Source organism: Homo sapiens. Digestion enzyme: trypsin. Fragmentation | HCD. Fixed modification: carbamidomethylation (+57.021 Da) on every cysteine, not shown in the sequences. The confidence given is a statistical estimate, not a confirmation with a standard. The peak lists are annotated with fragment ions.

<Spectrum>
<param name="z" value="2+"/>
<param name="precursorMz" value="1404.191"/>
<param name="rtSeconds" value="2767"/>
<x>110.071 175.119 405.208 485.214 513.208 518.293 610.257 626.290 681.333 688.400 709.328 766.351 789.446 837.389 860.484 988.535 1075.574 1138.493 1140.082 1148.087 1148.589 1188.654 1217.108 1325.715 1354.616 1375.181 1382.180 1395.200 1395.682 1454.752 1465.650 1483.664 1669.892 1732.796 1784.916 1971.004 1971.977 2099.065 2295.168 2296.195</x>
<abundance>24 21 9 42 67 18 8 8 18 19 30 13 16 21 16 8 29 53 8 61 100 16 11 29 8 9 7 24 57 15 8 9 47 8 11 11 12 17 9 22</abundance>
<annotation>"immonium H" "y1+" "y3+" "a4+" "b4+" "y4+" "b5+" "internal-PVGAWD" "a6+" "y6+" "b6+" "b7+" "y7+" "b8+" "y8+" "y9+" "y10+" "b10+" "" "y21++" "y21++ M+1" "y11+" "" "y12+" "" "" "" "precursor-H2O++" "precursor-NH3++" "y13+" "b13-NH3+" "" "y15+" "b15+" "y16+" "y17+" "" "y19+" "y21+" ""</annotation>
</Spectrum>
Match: [Gln->pyro-Glu]-QTYHPVGAWDSKEHLSQATGILTER (99%)
Mods: cyclisation to pyroglutamate on the N-terminus
Chemical formula: C124H187N35O40
Intensity explained: 91%
Bonds covered: 18 of 24
From protein: Lysozyme g-like protein 2 (LYG2, Q86SG7)
Protein positions: 131-155
Order not shown by the fragments: Q1-H4, S11-K12, G20-I21, T23-E24